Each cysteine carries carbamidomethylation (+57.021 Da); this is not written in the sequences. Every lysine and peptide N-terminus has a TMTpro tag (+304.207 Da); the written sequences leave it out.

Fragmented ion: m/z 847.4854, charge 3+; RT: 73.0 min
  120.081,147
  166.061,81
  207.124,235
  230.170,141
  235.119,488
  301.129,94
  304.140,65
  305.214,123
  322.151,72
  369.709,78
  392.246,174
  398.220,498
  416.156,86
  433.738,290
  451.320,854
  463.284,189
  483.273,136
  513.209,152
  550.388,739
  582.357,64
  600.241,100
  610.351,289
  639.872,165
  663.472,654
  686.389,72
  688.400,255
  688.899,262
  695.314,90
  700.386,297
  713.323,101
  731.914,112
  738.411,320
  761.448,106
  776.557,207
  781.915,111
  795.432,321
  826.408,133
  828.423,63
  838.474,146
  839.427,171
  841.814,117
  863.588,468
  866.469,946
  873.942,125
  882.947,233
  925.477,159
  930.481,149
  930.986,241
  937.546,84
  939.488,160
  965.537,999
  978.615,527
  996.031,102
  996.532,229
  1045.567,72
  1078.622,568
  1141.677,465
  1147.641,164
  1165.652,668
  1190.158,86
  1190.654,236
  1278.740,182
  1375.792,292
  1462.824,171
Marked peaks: [(965.537, "b7"), (866.469, "b6"), (451.320, "y1"), (550.388, "y2"), (1165.652, "b9"), (663.472, "y3"), (1078.622, "b8"), (978.615, "y6"), (235.119, "int PH"), (863.588, "y5"), (1141.677, "y7"), (795.432, "b5"), (738.411, "b4"), (700.386, "b11++"), (1375.792, "y9"), (610.351, "b3"), (688.899, "y9++ 13C"), (688.400, "y9++"), (930.986, "b15-H2O++ 13C"), (207.124, "int PH-CO"), (882.947, "b14++"), (996.532, "b16++ 13C"), (776.557, "y4"), (463.284, "b2"), (1278.740, "y8"), (392.246, "b1"), (839.427, "b13++"), (1462.824, "y10"), (639.872, "y8++"), (1147.641, "b9-H2O"), (939.488, "b15++"), (513.209, "int PHYD"), (930.481, "b15-H2O++"), (120.081, "imm(F)"), (838.474, "a6"), (873.942, "b14-H2O++"), (305.214, "whole tag"), (841.814, "p-NH3+++"), (731.914, "y10++"), (781.915, "b12++"), (996.031, "b16++"), (713.323, "int PHYDSL"), (600.241, "int PHYDS"), (301.129, "int HY"), (416.156, "int HYD"), (937.546, "a7"), (322.151, "int SPH"), (1045.567, "b17++"), (304.140, "int SPH-H2O"), (582.357, "a3")]
Ranking: {"SAFQGAVISPHYDSLLVK": "very high"}
Theoretical neutral mass: 2539.4296 Da
Mass error: +1.9 ppm
Backbone bonds with an ion: 17 of 17
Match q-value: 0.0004
Order taken from the database: none

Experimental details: The sample is from Mus musculus. Conditions of this sample: extract: streptavidin-enriched biotinylated proteins; fraction: fraction 10. Digestion: trypsin. The technique used to fragment the peptides was HCD.